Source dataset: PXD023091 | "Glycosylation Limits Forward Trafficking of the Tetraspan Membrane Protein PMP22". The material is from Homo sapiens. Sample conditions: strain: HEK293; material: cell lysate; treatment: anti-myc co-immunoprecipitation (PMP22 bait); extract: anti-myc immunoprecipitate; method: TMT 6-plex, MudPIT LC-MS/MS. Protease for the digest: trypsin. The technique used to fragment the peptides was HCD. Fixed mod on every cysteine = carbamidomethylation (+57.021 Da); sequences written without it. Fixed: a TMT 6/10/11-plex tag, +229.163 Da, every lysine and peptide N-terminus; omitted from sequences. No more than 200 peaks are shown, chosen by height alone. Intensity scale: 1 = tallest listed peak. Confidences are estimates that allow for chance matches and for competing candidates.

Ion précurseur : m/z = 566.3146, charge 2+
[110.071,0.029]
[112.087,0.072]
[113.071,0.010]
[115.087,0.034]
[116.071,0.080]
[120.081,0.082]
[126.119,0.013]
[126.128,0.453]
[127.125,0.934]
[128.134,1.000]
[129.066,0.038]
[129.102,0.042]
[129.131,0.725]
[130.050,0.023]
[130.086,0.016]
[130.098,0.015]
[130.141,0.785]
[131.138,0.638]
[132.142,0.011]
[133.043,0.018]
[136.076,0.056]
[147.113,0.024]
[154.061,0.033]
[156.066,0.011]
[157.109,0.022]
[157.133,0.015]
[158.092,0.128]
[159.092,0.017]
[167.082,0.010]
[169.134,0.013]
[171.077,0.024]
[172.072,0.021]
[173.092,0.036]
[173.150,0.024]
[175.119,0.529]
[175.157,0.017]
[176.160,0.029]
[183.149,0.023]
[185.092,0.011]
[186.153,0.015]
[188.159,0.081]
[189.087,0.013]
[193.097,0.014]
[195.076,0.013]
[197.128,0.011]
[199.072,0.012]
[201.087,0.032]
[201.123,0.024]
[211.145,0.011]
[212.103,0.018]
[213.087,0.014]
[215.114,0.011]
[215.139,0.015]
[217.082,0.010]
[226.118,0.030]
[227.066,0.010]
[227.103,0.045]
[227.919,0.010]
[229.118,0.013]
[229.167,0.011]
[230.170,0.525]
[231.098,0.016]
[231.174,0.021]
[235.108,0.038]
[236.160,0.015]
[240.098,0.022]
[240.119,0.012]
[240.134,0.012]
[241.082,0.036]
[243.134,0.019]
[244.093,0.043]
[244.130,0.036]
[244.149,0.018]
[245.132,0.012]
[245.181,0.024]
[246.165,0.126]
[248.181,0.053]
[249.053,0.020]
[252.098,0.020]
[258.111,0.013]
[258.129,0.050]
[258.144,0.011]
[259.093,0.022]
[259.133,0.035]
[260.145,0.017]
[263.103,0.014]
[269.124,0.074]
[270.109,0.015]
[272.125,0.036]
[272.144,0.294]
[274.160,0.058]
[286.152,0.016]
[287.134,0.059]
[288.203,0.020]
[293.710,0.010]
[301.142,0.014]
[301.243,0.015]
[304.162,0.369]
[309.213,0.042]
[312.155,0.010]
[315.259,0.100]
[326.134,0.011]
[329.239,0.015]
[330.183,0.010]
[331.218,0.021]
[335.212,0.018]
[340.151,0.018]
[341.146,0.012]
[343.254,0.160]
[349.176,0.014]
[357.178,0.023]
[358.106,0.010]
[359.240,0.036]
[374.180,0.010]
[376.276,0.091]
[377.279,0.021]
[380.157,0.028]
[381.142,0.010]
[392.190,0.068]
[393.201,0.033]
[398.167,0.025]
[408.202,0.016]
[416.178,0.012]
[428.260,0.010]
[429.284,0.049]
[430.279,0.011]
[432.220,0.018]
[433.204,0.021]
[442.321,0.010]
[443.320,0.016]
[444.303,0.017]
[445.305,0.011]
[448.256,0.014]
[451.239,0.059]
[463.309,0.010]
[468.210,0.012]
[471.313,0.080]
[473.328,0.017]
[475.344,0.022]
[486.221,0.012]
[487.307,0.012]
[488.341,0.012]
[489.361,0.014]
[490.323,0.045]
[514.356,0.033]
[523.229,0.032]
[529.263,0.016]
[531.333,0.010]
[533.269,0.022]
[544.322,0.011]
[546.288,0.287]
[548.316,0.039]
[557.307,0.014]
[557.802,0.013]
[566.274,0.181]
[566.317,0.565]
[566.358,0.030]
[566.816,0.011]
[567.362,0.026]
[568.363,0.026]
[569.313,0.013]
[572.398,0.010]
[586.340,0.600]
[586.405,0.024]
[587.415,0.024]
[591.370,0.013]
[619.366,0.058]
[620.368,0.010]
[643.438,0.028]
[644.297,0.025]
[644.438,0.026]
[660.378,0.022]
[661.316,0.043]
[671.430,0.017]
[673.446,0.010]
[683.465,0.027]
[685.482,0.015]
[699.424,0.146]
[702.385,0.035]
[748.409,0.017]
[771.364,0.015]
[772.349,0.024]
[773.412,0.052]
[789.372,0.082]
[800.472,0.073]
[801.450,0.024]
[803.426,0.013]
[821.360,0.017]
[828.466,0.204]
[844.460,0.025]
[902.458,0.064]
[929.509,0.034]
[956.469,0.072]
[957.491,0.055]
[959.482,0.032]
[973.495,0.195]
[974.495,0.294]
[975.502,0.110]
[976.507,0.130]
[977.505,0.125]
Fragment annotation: 175.119 y1 +R, 304.162 y2 +E, 433.204 y3 +E, 546.288 y4 +L, 661.316 y5 +D, 789.372 y6 +Q, 343.254 b1 +L, 471.313 b2 +Q, 586.340 b3 +D, 699.424 b4 +L, 828.466 b5 +E, 157.109 y1-H2O, 158.092 y1-NH3, 286.152 y2-H2O, 287.134 y2-NH3, 416.178 y3-NH3, 529.263 y4-NH3, 771.364 y6-H2O, 772.349 y6-NH3, 569.313 b3-NH3, 315.259 a1, 443.320 a2, 671.430 a4, 800.472 a5, 557.307 p-H2O++, 566.317 p++, 357.178 int(QDL), 486.221 int(QDLE), 112.087 imm(R-NH3), 230.170 cleaved tag, 126.119 reporter, 126.128 reporter, 127.125 reporter, 128.134 reporter, 129.131 reporter, 130.141 reporter, 131.138 reporter, 132.142 reporter M+1, 231.174 cleaved tag M+1, 566.816 p++ M+1
First choice: LQDLEER
Est. probability: 95%
Runners-up: LQDIEER 5%
The I/L forms fit the peaks equally well.
PTMs: only the fixed ones
Chemical formula: C45[13C]4H83N12[15N]O17
Monoisotopic mass: 1130.6134 Da
Measured neutral mass: 1130.615 Da